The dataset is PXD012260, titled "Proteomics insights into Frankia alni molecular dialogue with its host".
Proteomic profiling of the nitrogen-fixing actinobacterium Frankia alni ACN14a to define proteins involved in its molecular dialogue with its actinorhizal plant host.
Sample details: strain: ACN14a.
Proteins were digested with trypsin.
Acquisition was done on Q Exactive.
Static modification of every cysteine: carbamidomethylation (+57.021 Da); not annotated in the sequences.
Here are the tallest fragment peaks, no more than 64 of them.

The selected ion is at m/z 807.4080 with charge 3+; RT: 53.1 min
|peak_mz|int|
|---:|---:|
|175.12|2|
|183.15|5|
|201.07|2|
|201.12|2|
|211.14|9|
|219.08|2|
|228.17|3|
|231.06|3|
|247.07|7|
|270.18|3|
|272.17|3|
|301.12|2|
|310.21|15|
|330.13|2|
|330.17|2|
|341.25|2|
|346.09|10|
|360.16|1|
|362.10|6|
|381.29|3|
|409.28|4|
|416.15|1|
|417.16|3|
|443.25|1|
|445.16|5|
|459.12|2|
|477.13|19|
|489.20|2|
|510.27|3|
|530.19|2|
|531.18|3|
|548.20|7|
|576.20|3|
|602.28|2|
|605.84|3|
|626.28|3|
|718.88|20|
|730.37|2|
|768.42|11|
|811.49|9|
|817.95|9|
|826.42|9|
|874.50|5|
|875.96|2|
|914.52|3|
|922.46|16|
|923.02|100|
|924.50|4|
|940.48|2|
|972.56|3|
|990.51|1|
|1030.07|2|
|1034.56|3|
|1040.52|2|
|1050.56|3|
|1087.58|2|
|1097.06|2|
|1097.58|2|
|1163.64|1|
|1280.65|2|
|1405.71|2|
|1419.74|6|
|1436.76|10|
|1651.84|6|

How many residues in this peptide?
22 amino acid residues.

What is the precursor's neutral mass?
2419.202 Da, i.e. (m/z − 1.00728) × 3.

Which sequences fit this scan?
1. MDDDVPLVVPEVNADQLAARPR, fairly high

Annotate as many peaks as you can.
175.12 y1 | 183.15 int. PL-CO | 211.14 int. PL | 219.08 a2 | 231.06 int. DD | 247.07 b2 | 272.17 y2 | 310.21 int. VPL | 330.13 int. DDV | 346.09 int. DDD | 362.10 b3 | 409.28 int. VPLV | 445.16 int. DDDV | 459.12 b4-H2O | 477.13 b4 | 548.20 a5 | 576.20 b5 | 605.84 y11++ | 626.28 int. PEVNAD | 718.88 y13++ | 768.42 y14++ | 811.49 y7 | 817.95 y15++ | 874.50 y16++ | 914.52 y17-NH3++ | 923.02 y17++ | 972.56 y18++ | 1030.07 y19++ | 1087.58 y20++ | 1419.74 y13-NH3 | 1436.76 y13
Likely co-fragmented peptide: VKLTVEVPFDELKPSLDATYR [z=3] - 228.17 b2 | 341.25 b3 | 510.27 y4 | 922.46 y8 | 1050.56 y9 | 1163.64 y10 | 1651.84 y14